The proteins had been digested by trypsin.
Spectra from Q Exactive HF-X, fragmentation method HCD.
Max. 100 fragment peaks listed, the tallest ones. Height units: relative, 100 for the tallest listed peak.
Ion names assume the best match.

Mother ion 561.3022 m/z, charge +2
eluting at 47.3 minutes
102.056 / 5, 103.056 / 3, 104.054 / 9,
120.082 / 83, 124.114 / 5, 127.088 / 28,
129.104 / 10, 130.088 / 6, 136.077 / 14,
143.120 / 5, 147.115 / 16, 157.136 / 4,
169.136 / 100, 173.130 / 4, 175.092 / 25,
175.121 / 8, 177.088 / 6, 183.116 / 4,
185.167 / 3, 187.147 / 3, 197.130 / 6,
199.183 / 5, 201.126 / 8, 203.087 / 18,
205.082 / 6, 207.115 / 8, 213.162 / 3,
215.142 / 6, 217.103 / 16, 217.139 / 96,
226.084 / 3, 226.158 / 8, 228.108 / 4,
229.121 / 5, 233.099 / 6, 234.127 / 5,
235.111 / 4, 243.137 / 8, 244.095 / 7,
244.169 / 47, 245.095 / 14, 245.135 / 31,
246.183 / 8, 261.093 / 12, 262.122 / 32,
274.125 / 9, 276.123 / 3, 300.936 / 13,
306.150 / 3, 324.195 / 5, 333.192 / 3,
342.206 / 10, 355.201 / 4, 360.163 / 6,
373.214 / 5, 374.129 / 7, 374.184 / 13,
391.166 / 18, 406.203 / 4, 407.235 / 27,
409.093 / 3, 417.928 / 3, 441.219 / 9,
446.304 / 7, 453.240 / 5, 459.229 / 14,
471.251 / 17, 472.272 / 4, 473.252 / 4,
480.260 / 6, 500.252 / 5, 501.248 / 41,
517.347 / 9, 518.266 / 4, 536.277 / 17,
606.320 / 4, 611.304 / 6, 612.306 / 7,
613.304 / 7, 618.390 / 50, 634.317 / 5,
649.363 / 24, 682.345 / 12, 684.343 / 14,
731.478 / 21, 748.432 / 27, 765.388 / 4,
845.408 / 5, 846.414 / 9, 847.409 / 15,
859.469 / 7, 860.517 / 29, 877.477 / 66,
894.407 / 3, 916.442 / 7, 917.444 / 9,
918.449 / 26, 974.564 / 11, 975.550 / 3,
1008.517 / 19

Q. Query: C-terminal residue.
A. That is lysine (K).

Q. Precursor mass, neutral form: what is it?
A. From (m/z − 1.00728) × 2 we get 1120.590 Da.

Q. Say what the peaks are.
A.
y1: 147.115
y2: 244.169
y3: 407.235
y4: 536.277
y5: 649.363
y6: 748.432
y7: 877.477
y8: 1008.517
b2: 245.135
b4: 473.252
y1-H2O: 129.104
y1-NH3: 130.088
y2-H2O: 226.158
y4-H2O: 518.266
y7-H2O: 859.469
a2: 217.139
internal EVI-H2O: 324.195
internal EVI: 342.206
internal MEV: 360.163
internal IEY: 406.203
internal EVIE: 471.251
E immonium: 102.056
M immonium: 104.054
Y immonium: 136.077

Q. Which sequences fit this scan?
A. LMEVIEYPK
Chance of being right: 0.90
Probable co-eluting peptide: AMAYAMFASR, charge 2, m/z 559.77; its peaks: y1 175.121, b2 203.087, b3 274.125, y3 333.192, y4 480.260, y5 611.304, y6 682.345, y7 845.408, y8 916.442